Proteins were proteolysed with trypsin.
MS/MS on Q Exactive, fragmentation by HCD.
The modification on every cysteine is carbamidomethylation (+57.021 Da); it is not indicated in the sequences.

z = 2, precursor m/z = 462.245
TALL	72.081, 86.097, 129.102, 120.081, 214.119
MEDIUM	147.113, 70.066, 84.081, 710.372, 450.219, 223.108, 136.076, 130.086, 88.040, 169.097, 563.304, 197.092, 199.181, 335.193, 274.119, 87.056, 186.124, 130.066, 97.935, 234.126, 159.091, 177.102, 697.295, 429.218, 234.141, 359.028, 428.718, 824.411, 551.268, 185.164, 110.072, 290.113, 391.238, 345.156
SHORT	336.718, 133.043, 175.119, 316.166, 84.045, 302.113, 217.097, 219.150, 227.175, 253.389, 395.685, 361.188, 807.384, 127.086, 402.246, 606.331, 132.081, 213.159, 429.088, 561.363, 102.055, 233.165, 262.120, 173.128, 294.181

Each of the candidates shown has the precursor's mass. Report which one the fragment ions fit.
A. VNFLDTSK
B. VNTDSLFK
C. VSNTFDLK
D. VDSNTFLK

VNFLDTSK, option A. Matched ions (b and y): 8 for A, 5 for B, 2 for C and 2 for D.

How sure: 0.99
Interpreted peaks:
72.081  immonium V
86.097  immonium L/I
129.102  y1-18
120.081  immonium F
214.119  b2
147.113  y1
84.081  immonium K-17
710.372  y6
450.219  y4
130.086  y1-17
88.040  immonium D
563.304  y5
197.092  b2-17
335.193  y3
87.056  immonium N
186.124  a2
234.126  internal NF-28
824.411  y7
217.097  y4-17(2+)
361.188  b3
807.384  y7-17
262.120  internal NF